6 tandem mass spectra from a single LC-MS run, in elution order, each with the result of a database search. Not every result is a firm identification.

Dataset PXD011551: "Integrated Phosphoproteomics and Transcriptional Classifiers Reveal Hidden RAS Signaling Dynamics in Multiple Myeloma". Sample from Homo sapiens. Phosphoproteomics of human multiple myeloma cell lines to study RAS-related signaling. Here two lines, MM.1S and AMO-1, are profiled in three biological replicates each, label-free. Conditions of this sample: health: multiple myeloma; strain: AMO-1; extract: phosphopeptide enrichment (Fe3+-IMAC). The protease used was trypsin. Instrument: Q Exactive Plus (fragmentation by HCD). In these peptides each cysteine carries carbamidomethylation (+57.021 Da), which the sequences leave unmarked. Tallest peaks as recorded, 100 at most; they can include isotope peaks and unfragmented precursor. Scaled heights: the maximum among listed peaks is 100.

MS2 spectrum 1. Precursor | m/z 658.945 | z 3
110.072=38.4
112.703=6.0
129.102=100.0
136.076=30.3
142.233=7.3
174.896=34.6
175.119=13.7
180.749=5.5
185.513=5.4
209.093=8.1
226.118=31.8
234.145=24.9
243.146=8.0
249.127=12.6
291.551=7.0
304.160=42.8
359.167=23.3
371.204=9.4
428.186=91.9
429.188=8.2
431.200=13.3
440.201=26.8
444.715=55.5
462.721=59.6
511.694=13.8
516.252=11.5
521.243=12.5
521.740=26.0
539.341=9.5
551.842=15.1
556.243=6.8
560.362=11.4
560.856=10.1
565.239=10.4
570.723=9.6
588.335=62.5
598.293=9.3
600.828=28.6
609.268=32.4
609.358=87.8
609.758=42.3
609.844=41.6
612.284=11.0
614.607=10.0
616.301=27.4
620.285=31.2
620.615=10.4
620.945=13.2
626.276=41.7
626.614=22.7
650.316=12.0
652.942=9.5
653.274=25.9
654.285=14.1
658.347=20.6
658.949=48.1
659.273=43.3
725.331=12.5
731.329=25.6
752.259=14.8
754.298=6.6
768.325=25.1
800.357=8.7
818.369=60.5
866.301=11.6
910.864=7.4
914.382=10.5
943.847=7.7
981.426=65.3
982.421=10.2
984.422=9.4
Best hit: RSDS[Phospho]PENKYSDSTGHSK (confidence 0.98)
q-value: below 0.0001; Protein: WW domain-containing adapter protein with coiled-coil (WAC, Q9BTA9); Location: 61-77
Labelled peaks:
- y1-H2O, 129.102
- b4-H3PO4, 428.186
- y9, 981.426
- y8, 818.369
- immonium H, 110.072
- immonium Y, 136.076
- y6, 616.301
- y7, 731.329
- b7-H3PO4, 768.325
- y2, 234.145
- b3, 359.167
- b6, 752.259
- y13^2, 725.331
- b7, 866.301
- y11^2, 612.284
- y9 isotope, 982.421
- b9-NH3^2, 570.723
- parent-H2O^3, 652.942
- y3, 371.204
- y6-H2O, 598.293
- y8-H2O, 800.357
- b4-H3PO4 isotope, 429.188

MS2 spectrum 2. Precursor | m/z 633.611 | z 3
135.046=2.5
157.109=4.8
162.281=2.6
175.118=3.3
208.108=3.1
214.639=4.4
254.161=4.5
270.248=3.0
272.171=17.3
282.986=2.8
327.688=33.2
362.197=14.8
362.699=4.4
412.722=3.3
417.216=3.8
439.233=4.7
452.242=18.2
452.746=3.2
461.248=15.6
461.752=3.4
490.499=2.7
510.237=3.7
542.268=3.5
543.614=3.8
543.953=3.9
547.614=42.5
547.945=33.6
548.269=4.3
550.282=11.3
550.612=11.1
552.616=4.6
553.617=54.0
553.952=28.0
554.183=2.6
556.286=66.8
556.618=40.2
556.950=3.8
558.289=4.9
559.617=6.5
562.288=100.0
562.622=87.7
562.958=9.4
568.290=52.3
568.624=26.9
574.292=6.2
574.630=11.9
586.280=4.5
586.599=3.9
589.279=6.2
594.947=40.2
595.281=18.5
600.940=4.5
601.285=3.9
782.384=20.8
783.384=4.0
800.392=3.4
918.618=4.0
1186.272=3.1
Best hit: RPAEATSS[Phospho]PTS[Phospho]PERPR (confidence 0.70) or RPAEAT[Phospho]SSPTS[Phospho]PERPR (confidence 0.20) or RPAEATS[Phospho]SPTS[Phospho]PERPR (confidence 0.05)
Protein: Multiple myeloma tumor-associated protein 2 (MMTAG2, Q9BU76); Location: 210-225
Labelled peaks under the best match:
- y5^2, 327.688
- b8-H3PO4, 782.384
- y2, 272.171
- y8-H3PO4^2, 461.248
- y6-H3PO4^2, 362.197
- y1-H2O, 157.109
- b2, 254.161
- y6-H3PO4^2 isotope, 362.699
- y3^2, 214.639
- b8-H3PO4 isotope, 783.384
- y8^2, 510.237
- y8-H3PO4^2 isotope, 461.752
- y1, 175.118
- y7-H3PO4^2, 412.722

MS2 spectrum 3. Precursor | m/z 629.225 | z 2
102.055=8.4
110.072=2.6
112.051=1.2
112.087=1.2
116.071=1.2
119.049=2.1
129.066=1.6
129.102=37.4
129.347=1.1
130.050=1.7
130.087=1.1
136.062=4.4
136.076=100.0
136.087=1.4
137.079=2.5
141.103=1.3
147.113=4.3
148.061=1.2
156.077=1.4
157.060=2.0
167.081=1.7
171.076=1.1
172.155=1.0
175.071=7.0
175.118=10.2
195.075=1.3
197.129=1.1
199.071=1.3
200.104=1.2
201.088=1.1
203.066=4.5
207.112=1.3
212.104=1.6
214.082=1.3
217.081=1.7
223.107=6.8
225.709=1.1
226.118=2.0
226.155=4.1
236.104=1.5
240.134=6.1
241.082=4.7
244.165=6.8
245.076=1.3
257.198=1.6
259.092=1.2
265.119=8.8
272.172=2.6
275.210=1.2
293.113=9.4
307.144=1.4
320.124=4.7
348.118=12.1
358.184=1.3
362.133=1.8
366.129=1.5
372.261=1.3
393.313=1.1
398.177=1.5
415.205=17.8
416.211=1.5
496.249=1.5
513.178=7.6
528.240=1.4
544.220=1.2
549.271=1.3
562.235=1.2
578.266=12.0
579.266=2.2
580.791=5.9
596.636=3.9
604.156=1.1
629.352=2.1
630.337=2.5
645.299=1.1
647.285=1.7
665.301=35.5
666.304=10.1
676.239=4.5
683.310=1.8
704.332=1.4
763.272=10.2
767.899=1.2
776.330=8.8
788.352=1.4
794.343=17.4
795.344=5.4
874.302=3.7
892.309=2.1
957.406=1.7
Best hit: DSYESYGNS[Phospho]R (confidence 0.99)
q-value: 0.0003
Labelled peaks:
- immonium Y, 136.076
- y6-H3PO4, 665.301
- y4-H3PO4, 415.205
- y7-H3PO4, 794.343
- b3-H2O, 348.118
- y5-H3PO4, 578.266
- y1, 175.118
- y6, 763.272
- y6-H3PO4 isotope, 666.304
- internal YE, 293.113
- internal YE-CO, 265.119
- immonium E, 102.055
- y4, 513.178
- a2, 175.071
- y7-H3PO4 isotope, 795.344
- y5, 676.239
- b2, 203.066
- y7-H2O, 874.302
- immonium Y isotope, 137.079
- y5-H3PO4 isotope, 579.266
- y7, 892.309
- internal ES, 217.081
- y8-H3PO4, 957.406
- y4-H3PO4 isotope, 416.211
- b3, 366.129
- y3-H3PO4, 358.184
- internal ES-H2O, 199.071
- immonium R-NH3, 112.087

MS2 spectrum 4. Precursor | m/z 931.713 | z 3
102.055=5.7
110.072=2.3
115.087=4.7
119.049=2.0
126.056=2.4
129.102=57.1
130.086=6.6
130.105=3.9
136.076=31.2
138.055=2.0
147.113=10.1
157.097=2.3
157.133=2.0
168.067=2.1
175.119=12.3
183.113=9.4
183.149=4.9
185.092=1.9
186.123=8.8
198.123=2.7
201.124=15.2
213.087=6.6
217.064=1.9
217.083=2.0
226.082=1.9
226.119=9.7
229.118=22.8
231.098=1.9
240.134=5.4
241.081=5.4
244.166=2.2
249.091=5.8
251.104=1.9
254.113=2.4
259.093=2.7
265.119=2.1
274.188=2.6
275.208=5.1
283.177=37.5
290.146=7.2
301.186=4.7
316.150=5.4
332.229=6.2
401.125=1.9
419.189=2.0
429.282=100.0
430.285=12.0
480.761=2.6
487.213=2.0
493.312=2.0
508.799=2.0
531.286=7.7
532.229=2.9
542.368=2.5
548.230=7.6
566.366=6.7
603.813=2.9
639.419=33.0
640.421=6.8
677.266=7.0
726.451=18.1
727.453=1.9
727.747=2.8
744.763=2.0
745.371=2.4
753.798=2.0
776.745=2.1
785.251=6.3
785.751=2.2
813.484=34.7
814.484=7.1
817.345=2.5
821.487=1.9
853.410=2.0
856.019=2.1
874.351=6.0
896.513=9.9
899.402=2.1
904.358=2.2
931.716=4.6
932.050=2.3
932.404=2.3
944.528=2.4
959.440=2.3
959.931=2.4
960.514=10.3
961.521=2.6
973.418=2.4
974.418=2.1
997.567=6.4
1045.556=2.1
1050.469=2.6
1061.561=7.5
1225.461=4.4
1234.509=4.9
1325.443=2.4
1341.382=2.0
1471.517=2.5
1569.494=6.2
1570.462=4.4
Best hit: LDSSEMDHS[Phospho]ENEDYTM[Oxidation]SSPLPGKK (confidence 0.98)
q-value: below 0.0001; Protein: Sister chromatid cohesion protein PDS5 homolog B (PDS5B, Q9NTI5); Location: 1174-1197
Labelled peaks:
- y4, 429.282
- y1-H2O, 129.102
- internal PGK, 283.177
- y8, 813.484
- y6, 639.419
- immonium Y, 136.076
- b2, 229.118
- y7, 726.451
- a2, 201.124
- y4 isotope, 430.285
- y9, 960.514
- y1, 147.113
- internal GK, 186.123
- y10^2, 531.286
- y10, 1061.561
- y8 isotope, 814.484
- y6 isotope, 640.421
- y1-NH3, 130.086
- y10-CH4SO, 997.567
- b13^2, 785.251
- y3, 332.229
- b13, 1569.494
- internal TM[Oxidation], 249.091
- immonium E, 102.055
- b3, 316.150
- y2, 275.208
- parent^3, 931.716
- y1-H2O isotope, 130.105
- b5, 532.229
- y11-H2O^2, 603.813
- b12^2, 727.747
- y9 isotope, 961.521
- y9^2, 480.761
- b13-H3PO4, 1471.517
- y5, 542.368
- b11, 1325.443
- immonium H, 110.072
- parent^3 isotope, 932.050
- internal SP-CO, 157.097
- y17-H3PO4^2, 959.440
- b13^2 isotope, 785.751
- internal YT, 265.119
- b13-NH3^2, 776.745
- internal SE, 217.083
- internal PLPGK, 493.312
- y7 isotope, 727.453
- internal SP, 185.092

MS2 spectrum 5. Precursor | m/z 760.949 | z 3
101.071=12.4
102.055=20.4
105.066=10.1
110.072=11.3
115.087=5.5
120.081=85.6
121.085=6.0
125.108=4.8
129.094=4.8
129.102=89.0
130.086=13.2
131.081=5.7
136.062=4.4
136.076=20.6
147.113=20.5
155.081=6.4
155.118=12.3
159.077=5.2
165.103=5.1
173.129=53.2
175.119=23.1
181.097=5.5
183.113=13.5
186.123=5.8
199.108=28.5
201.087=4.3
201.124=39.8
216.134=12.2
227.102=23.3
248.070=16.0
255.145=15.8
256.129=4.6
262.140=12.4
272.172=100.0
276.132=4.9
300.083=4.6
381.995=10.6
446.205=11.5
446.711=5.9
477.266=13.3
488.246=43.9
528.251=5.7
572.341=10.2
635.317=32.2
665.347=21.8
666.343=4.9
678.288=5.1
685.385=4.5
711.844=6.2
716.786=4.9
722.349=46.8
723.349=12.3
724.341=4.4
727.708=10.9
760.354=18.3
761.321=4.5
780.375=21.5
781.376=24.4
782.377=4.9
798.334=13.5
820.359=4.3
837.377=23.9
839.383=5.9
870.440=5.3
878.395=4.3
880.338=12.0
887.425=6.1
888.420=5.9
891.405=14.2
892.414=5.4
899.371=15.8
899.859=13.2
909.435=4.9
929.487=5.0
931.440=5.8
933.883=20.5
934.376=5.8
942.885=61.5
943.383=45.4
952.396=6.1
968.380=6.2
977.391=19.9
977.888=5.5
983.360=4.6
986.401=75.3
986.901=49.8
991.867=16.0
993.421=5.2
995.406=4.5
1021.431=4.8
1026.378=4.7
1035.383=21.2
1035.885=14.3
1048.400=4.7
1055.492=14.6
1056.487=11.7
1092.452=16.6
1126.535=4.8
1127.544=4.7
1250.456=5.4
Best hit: LSSS[Phospho]DRYSDAS[Phospho]DDSFSEPR (confidence 0.35) or LSSSDRYS[Phospho]DAS[Phospho]DDSFSEPR (confidence 0.35) or LSS[Phospho]SDRYSDAS[Phospho]DDSFSEPR (confidence 0.25)
Protein: CTP synthase 2 (CTPS2, Q9NRF8); Location: 561-579
Labelled peaks under the best match:
- y2, 272.172
- immonium F, 120.081
- a2, 173.129
- y6, 722.349
- y4, 488.246
- b2, 201.124
- y5, 635.317
- y7, 837.377
- y1, 175.119
- y18-H3PO4^2, 1035.383
- immonium Y, 136.076
- immonium E, 102.055
- y10-H3PO4, 1092.452
- y17-H3PO4^2, 991.867
- y2-NH3, 255.145
- y18-H3PO4^2 isotope, 1035.885
- b2-H2O, 183.113
- y6 isotope, 723.349
- y8, 952.396
- immonium F isotope, 121.085
- b9-H3PO4, 993.421
- y9-H3PO4, 1021.431
- b8-H3PO4, 878.395

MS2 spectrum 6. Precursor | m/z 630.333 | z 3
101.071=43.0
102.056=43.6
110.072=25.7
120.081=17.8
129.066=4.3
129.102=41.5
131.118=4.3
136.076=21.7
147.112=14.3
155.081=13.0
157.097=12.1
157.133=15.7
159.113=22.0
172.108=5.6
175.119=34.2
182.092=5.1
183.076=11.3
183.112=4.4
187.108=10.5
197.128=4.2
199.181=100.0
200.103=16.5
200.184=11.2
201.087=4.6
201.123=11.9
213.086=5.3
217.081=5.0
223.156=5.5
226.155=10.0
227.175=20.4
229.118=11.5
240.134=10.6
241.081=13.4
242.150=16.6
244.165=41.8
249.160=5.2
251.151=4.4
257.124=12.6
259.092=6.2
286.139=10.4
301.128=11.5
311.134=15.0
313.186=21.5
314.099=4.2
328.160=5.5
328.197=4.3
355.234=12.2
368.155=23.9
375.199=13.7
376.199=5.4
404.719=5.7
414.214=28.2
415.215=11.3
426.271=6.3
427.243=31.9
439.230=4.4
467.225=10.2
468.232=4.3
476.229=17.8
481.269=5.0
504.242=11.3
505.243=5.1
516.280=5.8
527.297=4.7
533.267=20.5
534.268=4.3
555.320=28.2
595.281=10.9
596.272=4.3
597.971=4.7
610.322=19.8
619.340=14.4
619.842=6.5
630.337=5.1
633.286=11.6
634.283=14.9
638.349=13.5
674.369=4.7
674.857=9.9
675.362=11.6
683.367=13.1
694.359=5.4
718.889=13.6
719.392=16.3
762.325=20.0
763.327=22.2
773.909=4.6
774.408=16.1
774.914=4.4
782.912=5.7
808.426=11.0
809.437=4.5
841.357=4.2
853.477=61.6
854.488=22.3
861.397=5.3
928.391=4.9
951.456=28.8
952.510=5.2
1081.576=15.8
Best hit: LLQAQGVEVPS[Phospho]KDSLPK (confidence 0.85) or LLQAQGVEVPSKDS[Phospho]LPK (confidence 0.15)
Protein: Eukaryotic translation initiation factor 5B (EIF5B, O60841); Location: 425-441
Labelled peaks under the best match:
- a2, 199.181
- y8-H3PO4, 853.477
- immonium E, 102.056
- immonium Q, 101.071
- y2, 244.165
- y1-H2O, 129.102
- y8-H3PO4^2, 427.243
- y8, 951.456
- y8-H3PO4 isotope, 854.488
- internal LQA, 313.186
- b2, 227.175
- y8^2, 476.229
- y14-H3PO4^2 isotope, 719.392
- y12-H3PO4^2, 619.340
- y1, 147.112
- y14-H3PO4^2, 718.889
- y13-H3PO4^2, 683.367
- internal AQG, 257.124
- b3, 355.234
- a2 isotope, 200.184
- internal GVE, 286.139
- y8-H2O^2, 467.225
- y2-H2O, 226.155
- y12-H3PO4^2 isotope, 619.842
- b4, 426.271
- internal QAQ, 328.160
- b13-H3PO4^2, 674.369